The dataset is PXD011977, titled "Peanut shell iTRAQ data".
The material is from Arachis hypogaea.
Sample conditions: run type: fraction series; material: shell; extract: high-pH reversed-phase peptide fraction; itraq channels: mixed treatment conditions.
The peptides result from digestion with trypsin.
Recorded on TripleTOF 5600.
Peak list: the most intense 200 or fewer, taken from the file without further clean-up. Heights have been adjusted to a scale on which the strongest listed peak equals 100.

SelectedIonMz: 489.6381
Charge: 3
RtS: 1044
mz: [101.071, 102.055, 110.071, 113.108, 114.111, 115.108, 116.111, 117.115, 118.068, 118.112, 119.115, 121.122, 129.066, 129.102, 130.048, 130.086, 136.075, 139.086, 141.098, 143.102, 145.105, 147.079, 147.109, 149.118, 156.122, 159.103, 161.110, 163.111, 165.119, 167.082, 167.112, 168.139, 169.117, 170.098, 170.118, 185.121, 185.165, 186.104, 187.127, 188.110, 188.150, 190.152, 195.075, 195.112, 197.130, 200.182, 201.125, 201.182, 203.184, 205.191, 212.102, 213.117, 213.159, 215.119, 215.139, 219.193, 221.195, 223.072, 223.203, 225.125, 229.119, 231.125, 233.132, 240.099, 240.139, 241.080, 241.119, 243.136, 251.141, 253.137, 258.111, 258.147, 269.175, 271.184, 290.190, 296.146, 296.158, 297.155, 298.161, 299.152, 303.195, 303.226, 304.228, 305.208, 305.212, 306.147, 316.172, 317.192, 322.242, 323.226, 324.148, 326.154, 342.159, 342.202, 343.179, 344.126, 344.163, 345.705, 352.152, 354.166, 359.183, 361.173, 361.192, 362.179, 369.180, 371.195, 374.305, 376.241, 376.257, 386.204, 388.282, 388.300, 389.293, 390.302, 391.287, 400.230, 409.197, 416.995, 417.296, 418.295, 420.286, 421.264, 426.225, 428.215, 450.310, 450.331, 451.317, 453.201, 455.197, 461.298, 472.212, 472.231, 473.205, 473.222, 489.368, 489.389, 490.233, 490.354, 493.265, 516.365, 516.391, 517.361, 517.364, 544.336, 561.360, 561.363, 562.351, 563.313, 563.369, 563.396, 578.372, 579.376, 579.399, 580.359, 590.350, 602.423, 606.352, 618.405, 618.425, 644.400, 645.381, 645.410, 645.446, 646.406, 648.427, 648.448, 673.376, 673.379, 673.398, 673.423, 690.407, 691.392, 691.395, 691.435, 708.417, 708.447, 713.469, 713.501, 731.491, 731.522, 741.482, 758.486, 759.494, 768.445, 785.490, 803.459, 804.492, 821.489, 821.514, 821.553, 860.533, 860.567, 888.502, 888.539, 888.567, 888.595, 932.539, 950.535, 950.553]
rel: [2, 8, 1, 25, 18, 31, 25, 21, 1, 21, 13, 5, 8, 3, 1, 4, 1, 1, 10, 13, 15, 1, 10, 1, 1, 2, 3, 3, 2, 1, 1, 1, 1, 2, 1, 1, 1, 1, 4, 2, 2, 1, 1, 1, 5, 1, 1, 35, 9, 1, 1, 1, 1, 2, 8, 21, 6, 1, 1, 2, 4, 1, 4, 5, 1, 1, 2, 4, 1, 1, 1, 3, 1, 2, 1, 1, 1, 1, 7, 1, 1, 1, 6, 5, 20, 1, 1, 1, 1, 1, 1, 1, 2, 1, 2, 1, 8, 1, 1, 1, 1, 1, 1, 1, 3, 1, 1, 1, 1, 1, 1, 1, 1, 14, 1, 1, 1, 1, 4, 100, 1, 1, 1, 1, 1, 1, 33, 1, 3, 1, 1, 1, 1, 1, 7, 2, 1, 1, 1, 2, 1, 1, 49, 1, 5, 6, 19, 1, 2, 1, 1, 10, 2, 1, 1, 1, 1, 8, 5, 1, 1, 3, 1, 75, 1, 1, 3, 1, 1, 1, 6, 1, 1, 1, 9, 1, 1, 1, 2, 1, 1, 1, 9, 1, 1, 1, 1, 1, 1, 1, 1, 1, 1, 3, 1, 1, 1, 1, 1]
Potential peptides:
1. [iTRAQ8plex]-LVEIEQK[iTRAQ8plex] (prob. 0.99)
Chemical formula: C52[13C]14H115N15[15N]2O19 | Monoisotopic mass: 1465.8966 Da | Share of listed intensity explained: 64% | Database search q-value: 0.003 | Observed mass: 1465.892 Da | Order taken from the database: none
Explained peaks: imm Q (101.071), imm E (102.055), reporter ion (113.108), reporter ion (114.111), reporter ion (115.108), reporter ion (116.111), reporter ion (117.115), reporter ion (118.112), reporter ion (119.115), reporter ion (121.122), int VE-28 (201.125), int EI-28 (215.139), int EI-18 (225.125), int VE (229.119), int EI (243.136), y2(2+) (290.190), tag ion (305.212), int VEI (342.202), y3-18(2+) (345.705), int IEQ (371.195), a1 (390.302), b1 (418.295), y1 (451.317), b2 (517.364), y2-18 (561.363), y2-17 (562.351), y2 (579.376), a3 (618.405), b3 (646.406), y3-18 (690.407), y3-17 (691.395), y3 (708.417), a4 (731.491), b4-18 (741.482), b4 (759.494), a5 (860.533), b5 (888.539), y5-18 (932.539), y5 (950.553)